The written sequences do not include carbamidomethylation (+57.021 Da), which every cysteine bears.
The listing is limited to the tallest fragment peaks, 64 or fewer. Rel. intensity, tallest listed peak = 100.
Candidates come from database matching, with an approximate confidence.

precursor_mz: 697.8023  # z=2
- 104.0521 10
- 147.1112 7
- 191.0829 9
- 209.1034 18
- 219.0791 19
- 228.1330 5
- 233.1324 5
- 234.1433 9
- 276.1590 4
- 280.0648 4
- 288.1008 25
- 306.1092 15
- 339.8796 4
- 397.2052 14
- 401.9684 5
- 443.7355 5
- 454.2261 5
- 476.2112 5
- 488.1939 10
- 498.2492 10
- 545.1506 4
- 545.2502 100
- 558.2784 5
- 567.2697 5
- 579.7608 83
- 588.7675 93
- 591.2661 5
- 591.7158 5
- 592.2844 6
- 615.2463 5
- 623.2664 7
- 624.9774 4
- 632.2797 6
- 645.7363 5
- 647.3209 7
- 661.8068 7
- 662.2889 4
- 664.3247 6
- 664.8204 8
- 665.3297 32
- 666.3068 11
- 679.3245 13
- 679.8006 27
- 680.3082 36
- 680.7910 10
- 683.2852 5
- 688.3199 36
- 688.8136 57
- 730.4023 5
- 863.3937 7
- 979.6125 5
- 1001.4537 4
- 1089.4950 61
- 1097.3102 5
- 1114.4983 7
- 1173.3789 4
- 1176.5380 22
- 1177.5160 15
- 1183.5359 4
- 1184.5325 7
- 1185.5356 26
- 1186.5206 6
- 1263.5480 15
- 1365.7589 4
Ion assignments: y1+ 147.1112, y2+ 276.1590, y5+ 647.3209, y7+ 863.3937, y9+ 1089.4950, y9++ 545.2502, y10+ 1176.5380, y10++ 588.7675, y11+ 1263.5480, y11++ 632.2797, b2+ 219.0791, b3+ 306.1092, y10-H2O++ 579.7608, y11-H2O++ 623.2664, b3-H2O+ 288.1008, b6-H2O+ 615.2463, a2+ 191.0829, imm M 104.0521
Plausible peptides:
#1 MSSPETDEEIEK (prob. 99%)
Formula: C56H91N13O26S; Precursor mass error: -1.3 ppm; Explained intensity: 51%; Bond coverage: 7 of 11; Stretches of unproven order: P4-E5, T6-D7, E8-I10

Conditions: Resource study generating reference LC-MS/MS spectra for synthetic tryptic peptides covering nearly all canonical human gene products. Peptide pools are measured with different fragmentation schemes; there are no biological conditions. Conditions of this sample: run type: standard. Fragment ions were generated by HCD. The sample consists of synthetic peptides.